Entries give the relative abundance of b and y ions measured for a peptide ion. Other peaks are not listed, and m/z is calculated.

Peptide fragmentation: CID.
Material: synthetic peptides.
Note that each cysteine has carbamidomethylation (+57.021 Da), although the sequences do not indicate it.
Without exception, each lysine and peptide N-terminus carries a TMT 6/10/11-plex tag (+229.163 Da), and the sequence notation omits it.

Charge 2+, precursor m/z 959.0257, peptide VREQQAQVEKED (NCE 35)
m/z 892.507 I 100 = b11 2+
m/z 941.537 I 78 = b6
m/z 827.986 I 34 = b10 2+
m/z 1297.706 I 25 = b9
m/z 870.500 I 17 = b5
m/z 620.345 I 16 = y3
m/z 749.388 I 12 = y4
m/z 614.382 I 8 = b3
m/z 1432.712 I 7 = y10
m/z 742.441 I 6 = b4
m/z 794.910 I 6 = y11 2+
m/z 848.456 I 6 = y5
m/z 1047.552 I 6 = y7
m/z 1069.595 I 6 = b7
m/z 1168.664 I 5 = b8
m/z 485.340 I 4 = b2
m/z 1175.611 I 4 = y8
m/z 1303.669 I 4 = y9
m/z 584.835 I 3 = b8 2+
m/z 976.515 I 3 = y6
m/z 652.338 I 2 = y9 2+
m/z 329.239 I 1 = b1

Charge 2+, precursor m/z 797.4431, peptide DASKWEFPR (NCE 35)
m/z 625.348 I 100 = y8 2+
m/z 345.197 I 30 = b1
m/z 1175.646 I 28 = b6
m/z 1249.689 I 23 = y8
m/z 419.240 I 21 = y3
m/z 661.861 I 17 = b7 2+
m/z 588.327 I 16 = b6 2+
m/z 734.362 I 11 = y5
m/z 710.387 I 8 = b8 2+
m/z 1046.604 I 8 = b5
m/z 1322.714 I 8 = b7
m/z 1419.767 I 8 = b8
m/z 430.766 I 7 = b4 2+
m/z 860.524 I 6 = b4
m/z 589.830 I 5 = y7 2+
m/z 1091.620 I 5 = y6
m/z 1178.652 I 5 = y7
m/z 416.234 I 4 = b2
m/z 503.266 I 4 = b3
m/z 546.314 I 4 = y6 2+
m/z 548.283 I 3 = y4
m/z 272.172 I 2 = y2
m/z 523.805 I 1 = b5 2+

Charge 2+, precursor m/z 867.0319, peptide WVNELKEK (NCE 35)
m/z 1218.746 I 100 = y6
m/z 758.403 I 83 = b4
m/z 975.660 I 83 = y4
m/z 1317.814 I 77 = y7
m/z 416.250 I 68 = b1
m/z 679.398 I 52 = b7 2+
m/z 1357.788 I 51 = b7
m/z 376.276 I 45 = y1
m/z 515.318 I 41 = b2
m/z 1228.745 I 36 = b6
m/z 659.411 I 35 = y7 2+
m/z 505.318 I 33 = y2
m/z 1104.703 I 30 = y5
m/z 629.361 I 29 = b3
m/z 488.334 I 23 = y4 2+
m/z 609.877 I 21 = y6 2+
m/z 614.876 I 20 = b6 2+
m/z 871.488 I 11 = b5
m/z 552.855 I 5 = y5 2+

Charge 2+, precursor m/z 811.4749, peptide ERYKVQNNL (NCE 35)
m/z 745.928 I 100 = b8 2+
m/z 632.372 I 29 = y8 2+
m/z 688.906 I 17 = b7 2+
m/z 567.855 I 8 = b5 2+
m/z 1107.636 I 7 = y7
m/z 554.322 I 6 = y7 2+
m/z 518.321 I 5 = b4 2+
m/z 1134.703 I 4 = b5
m/z 1263.737 I 4 = y8
m/z 515.314 I 3 = b2
m/z 944.573 I 3 = y6
m/z 359.213 I 2 = b1
m/z 678.377 I 2 = b3
m/z 1262.762 I 2 = b6
m/z 1035.635 I 1 = b4

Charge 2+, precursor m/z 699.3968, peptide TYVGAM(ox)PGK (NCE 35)
m/z 530.350 I 100 = y3
m/z 593.350 I 62 = b3
m/z 868.444 I 60 = b6
m/z 805.444 I 53 = y6
m/z 721.408 I 36 = b5
m/z 494.281 I 35 = b2
m/z 677.385 I 27 = y4
m/z 650.371 I 22 = b4
m/z 904.512 I 21 = y7
m/z 331.218 I 17 = b1
m/z 376.276 I 15 = y1
m/z 1067.576 I 15 = y8
m/z 1022.518 I 11 = b8
m/z 748.422 I 9 = y5
m/z 433.297 I 4 = y2
m/z 965.496 I 1 = b7

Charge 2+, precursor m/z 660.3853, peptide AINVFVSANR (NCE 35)
m/z 774.471 I 100 = b5
m/z 906.479 I 96 = y8
m/z 627.403 I 90 = b4
m/z 873.540 I 90 = b6
m/z 1019.563 I 73 = y9
m/z 528.334 I 59 = b3
m/z 693.368 I 58 = y6
m/z 301.207 I 52 = b1
m/z 1145.652 I 45 = b9
m/z 414.291 I 41 = b2
m/z 960.572 I 34 = b7
m/z 273.653 I 27 = y5 2+
m/z 792.436 I 26 = y7
m/z 447.231 I 25 = y4
m/z 546.299 I 24 = y5
m/z 1031.609 I 13 = b8
m/z 360.199 I 7 = y3
m/z 453.743 I 4 = y8 2+
m/z 289.162 I 3 = y2
m/z 510.285 I 2 = y9 2+

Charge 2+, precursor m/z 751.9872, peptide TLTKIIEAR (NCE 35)
m/z 1257.818 I 100 = b7
m/z 629.413 I 36 = b7 2+
m/z 664.931 I 36 = b8 2+
m/z 246.156 I 34 = y2
m/z 1328.855 I 26 = b8
m/z 564.891 I 17 = b6 2+
m/z 1015.692 I 16 = b5
m/z 1172.756 I 15 = y8
m/z 1059.672 I 14 = y7
m/z 1128.776 I 13 = b6
m/z 508.349 I 12 = b5 2+
m/z 601.367 I 9 = y5
m/z 902.608 I 9 = b4
m/z 958.625 I 9 = y6
m/z 331.218 I 7 = b1
m/z 451.807 I 7 = b4 2+
m/z 488.283 I 7 = y4
m/z 586.882 I 7 = y8 2+
m/z 444.302 I 6 = b2
m/z 375.199 I 4 = y3
m/z 545.350 I 4 = b3
m/z 530.340 I 3 = y7 2+

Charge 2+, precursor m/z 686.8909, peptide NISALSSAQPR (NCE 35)
m/z 916.485 I 100 = y9
m/z 344.213 I 57 = b1
m/z 1101.610 I 43 = b9
m/z 615.366 I 39 = b4
m/z 1029.569 I 38 = y10
m/z 457.297 I 32 = b2
m/z 645.331 I 32 = y6
m/z 728.450 I 31 = b5
m/z 829.453 I 28 = y8
m/z 758.416 I 24 = y7
m/z 544.329 I 23 = b3
m/z 815.482 I 17 = b6
m/z 973.552 I 13 = b8
m/z 558.299 I 11 = y5
m/z 272.172 I 10 = y2
m/z 902.514 I 9 = b7
m/z 471.267 I 6 = y4
m/z 458.746 I 5 = y9 2+
m/z 1198.663 I 5 = b10
m/z 400.230 I 3 = y3
m/z 323.169 I 1 = y6 2+

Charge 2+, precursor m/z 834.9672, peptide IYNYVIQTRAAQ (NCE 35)
m/z 761.933 I 100 = b11 2+
m/z 1326.680 I 41 = y11
m/z 726.414 I 39 = b10 2+
m/z 882.492 I 38 = b5
m/z 787.442 I 34 = y7
m/z 783.424 I 32 = b4
m/z 690.896 I 28 = b9 2+
m/z 343.254 I 24 = b1
m/z 995.576 I 22 = b6
m/z 620.361 I 20 = b3
m/z 886.510 I 20 = y8
m/z 1163.617 I 19 = y10
m/z 1049.574 I 17 = y9
m/z 674.358 I 14 = y6
m/z 1123.635 I 13 = b7
m/z 506.318 I 11 = b2
m/z 546.299 I 9 = y5
m/z 663.844 I 4 = y11 2+
m/z 1224.683 I 4 = b8
m/z 1522.858 I 4 = b11
m/z 445.252 I 3 = y4
m/z 582.312 I 3 = y10 2+
m/z 289.151 I 1 = y3

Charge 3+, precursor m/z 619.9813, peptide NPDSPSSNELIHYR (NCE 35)
m/z 588.325 I 100 = y4
m/z 608.309 I 74 = y10 2+
m/z 556.293 I 65 = b3
m/z 643.325 I 61 = b4
m/z 475.241 I 52 = y3
m/z 651.826 I 39 = y11 2+
m/z 842.412 I 39 = b13 2+
m/z 701.409 I 35 = y5
m/z 830.452 I 26 = y6
m/z 338.182 I 16 = y2
m/z 344.213 I 16 = b1
m/z 516.267 I 16 = y8 2+
m/z 760.881 I 16 = b12 2+
m/z 827.410 I 16 = b6
m/z 944.495 I 13 = y7
m/z 472.751 I 10 = y7 2+
m/z 559.783 I 10 = y9 2+
m/z 709.339 I 10 = y12 2+
m/z 757.865 I 10 = y13 2+
m/z 914.442 I 10 = b7
m/z 238.124 I 6 = y3 2+
m/z 294.666 I 6 = y4 2+
m/z 351.208 I 6 = y5 2+
m/z 441.266 I 6 = b2
m/z 740.378 I 6 = b5
m/z 1028.485 I 6 = b8
m/z 1157.527 I 6 = b9
m/z 415.730 I 3 = y6 2+
m/z 1031.527 I 3 = y8
m/z 1270.611 I 3 = b10
m/z 1383.695 I 3 = b11